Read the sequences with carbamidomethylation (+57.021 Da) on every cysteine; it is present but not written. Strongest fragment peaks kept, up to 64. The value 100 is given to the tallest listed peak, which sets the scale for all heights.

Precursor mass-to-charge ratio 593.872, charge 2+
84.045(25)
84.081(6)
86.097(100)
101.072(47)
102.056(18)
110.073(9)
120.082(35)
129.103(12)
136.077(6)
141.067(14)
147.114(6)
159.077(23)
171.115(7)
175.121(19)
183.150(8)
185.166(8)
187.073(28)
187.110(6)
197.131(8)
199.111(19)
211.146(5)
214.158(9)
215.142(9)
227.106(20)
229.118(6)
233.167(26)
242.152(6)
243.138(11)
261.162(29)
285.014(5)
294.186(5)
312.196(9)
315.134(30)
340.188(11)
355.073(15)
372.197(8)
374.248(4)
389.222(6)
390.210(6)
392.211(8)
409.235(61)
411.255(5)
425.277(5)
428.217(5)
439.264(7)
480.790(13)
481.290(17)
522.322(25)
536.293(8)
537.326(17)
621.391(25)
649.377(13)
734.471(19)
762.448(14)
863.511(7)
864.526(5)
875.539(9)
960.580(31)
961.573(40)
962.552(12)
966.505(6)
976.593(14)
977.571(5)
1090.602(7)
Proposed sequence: LPTLILFQGGK (confidence 0.98)
PTMs: none
Matched intensity: 39%
Backbone bonds with an ion: 9 of 10
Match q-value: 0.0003
Organism: Homo sapiens
Cleavage: one end was not made by the enzyme
Order taken from the database: none
Labelled peaks:
mz,ion
86.097,imm. L/I
101.072,imm. Q
120.082,imm. F
261.162,y3+
84.045,imm. Q-NH3
537.326,y10++
762.448,y7+
976.593,y9+
649.377,y6+
129.103,y1-H2O+
312.196,b3+
875.539,y8+
183.150,a2+
536.293,y5+
372.197,y4-NH3+
389.222,y4+
84.081,imm. K-NH3
187.110,y2-NH3+
147.114,y1+
294.186,b3-H2O+
425.277,b4+
211.146,b2+
374.248,ILF internal

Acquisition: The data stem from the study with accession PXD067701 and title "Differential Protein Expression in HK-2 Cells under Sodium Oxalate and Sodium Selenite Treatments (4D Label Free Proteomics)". Species sampled: Homo sapiens. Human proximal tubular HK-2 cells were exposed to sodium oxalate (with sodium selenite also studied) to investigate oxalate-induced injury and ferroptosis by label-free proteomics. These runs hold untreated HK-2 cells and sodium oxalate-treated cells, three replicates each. Experimental condition: strain: HK-2; material: cells; treatment: sodium oxalate. The protease here was trypsin. Spectra were acquired by HCD fragmentation; the instrument was Q Exactive.